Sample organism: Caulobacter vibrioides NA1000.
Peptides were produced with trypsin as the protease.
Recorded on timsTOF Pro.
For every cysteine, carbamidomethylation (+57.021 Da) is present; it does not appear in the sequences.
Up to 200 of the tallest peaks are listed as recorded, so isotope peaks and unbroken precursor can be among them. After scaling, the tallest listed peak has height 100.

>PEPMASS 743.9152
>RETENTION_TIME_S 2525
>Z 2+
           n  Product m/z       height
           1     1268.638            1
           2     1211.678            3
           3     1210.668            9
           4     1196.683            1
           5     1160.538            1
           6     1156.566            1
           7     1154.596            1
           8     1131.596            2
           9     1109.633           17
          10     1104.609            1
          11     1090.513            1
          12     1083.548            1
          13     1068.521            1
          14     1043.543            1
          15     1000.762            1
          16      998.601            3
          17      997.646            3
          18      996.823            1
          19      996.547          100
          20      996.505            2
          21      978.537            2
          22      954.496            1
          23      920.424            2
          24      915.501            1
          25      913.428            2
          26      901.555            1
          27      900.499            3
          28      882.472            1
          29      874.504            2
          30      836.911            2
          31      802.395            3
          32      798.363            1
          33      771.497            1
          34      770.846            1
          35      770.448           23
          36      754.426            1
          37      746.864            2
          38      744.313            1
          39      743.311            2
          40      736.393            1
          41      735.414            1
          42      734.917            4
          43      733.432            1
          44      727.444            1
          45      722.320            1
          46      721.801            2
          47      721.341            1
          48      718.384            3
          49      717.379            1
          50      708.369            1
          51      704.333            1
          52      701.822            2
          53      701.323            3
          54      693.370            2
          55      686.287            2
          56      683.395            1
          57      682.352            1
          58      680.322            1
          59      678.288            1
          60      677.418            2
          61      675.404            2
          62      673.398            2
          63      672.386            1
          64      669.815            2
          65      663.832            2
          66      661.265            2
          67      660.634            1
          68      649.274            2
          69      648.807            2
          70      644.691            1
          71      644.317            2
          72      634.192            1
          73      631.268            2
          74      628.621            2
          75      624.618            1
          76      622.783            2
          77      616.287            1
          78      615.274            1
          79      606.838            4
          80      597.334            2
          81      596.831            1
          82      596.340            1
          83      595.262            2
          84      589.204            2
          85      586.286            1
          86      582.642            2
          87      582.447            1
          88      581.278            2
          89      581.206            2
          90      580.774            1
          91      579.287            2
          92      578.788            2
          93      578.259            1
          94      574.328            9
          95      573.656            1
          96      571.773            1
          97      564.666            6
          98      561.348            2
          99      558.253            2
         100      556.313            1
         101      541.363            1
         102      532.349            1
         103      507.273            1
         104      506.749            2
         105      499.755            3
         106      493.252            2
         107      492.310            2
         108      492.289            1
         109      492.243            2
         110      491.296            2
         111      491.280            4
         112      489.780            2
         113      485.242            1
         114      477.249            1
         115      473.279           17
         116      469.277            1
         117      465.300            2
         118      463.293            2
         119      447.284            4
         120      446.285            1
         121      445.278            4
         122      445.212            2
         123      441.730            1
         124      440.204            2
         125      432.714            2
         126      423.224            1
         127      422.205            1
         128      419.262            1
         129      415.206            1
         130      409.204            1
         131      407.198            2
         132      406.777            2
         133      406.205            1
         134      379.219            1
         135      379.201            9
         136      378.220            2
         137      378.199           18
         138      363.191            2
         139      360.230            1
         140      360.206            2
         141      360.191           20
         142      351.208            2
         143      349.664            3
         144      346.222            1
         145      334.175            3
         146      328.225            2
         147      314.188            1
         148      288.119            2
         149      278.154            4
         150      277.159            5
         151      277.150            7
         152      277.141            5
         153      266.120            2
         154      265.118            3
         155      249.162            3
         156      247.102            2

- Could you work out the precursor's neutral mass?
  Mass (neutral) 1485.816 Da, computed as (m/z − 1.00728) × 2.

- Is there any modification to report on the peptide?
  The answer is no.

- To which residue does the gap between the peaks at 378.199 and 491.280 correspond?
  The residue matching the gap of 113.081 is leucine or isoleucine (L/I), residue mass 113.084.

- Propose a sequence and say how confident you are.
  LYTLPEPVTLNAR
Confidence in the match: 99%

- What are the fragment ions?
  - a2, 249.162
- YT internal, 265.118
- b2, 277.159
- b3-H2O, 360.191
- y3, 360.206
- b3, 378.199
- b3 iso1, 379.201
- PEPV internal, 423.224
- y8-NH3^2, 441.730
- a4, 463.293
- y4, 473.279
- y9-H2O^2, 489.780
- b4, 491.280
- y5-H2O, 556.313
- y5, 574.328
- PVTLNA internal, 596.340
- y11-H2O^2, 596.831
- y11-NH3^2, 597.334
- y6, 673.398
- b6, 717.379
- prec-H2O^2, 734.917
- prec-H2O^2 iso1, 735.414
- y7, 770.448
- y8-NH3, 882.472
- y9-H2O, 978.537
- y9, 996.547
- y10, 1109.633
- y11, 1210.668
- y11 iso1, 1211.678